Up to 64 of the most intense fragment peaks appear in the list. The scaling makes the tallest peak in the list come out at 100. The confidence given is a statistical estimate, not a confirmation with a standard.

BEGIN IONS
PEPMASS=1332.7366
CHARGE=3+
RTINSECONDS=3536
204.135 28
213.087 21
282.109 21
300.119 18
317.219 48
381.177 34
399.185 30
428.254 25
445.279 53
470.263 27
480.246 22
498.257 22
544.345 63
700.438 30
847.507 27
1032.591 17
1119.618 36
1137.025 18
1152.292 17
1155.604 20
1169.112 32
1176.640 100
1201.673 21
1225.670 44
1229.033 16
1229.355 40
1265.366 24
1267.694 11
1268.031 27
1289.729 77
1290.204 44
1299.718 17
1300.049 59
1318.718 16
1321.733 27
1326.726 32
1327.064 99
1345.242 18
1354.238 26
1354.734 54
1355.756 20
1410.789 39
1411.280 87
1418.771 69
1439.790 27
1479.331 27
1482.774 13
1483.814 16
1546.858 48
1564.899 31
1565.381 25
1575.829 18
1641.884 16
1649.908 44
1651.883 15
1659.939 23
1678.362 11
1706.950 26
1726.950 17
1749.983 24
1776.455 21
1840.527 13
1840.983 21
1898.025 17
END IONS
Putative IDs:
1) VPDSVSLGNGIWELKREEITLLKELGSGQFGVVQLGK 0.90
Precursor error: +3.7 ppm
Protein match: Cytoplasmic tyrosine-protein kinase BMX (BMX, P51813)
Residues: 399-435
Protein's organism: Homo sapiens
Ion assignments:
- y2 +GK, 204.135
- y3 +L, 317.219
- y4 +Q, 445.279
- y5 +V, 544.345
- y7 +GV, 700.438
- y8 +F, 847.507
- y10 +GQ, 1032.591
- y11 +S, 1119.618
- y12 +G, 1176.640
- y13 +L, 1289.729
- y14 +E, 1418.771
- y15 +K, 1546.858
- y16 +L, 1659.939
- y26^2, 1479.331
- y30^2, 1649.908
- y32^2 +SL, 1749.983
- y36^3, 1299.718
- b4, 399.185
- b5 +V, 498.257
- b21^2, 1169.112
- b22^2 +L, 1225.670
- b24^2 +KE, 1354.238
- b25^2 +L, 1410.789
- b32^2, 1726.950
- b33^2 +V, 1776.455
- y4-NH3, 428.254
- b4-H2O, 381.177
- b5-H2O, 480.246
- b24-H2O^2, 1345.242
- a5, 470.263
- precursor-H2O^3, 1326.726
- precursor-NH3^3, 1327.064
- PD internal, 213.087
- PDS-H2O internal, 282.109
- PDS internal, 300.119
- y36^3 iso1, 1300.049
- b24^2 iso1, 1354.734
- b25^2 iso1, 1411.280

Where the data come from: The sample originates from Homo sapiens. The proteins underwent trypsin digestion. The technique used to fragment the peptides was HCD.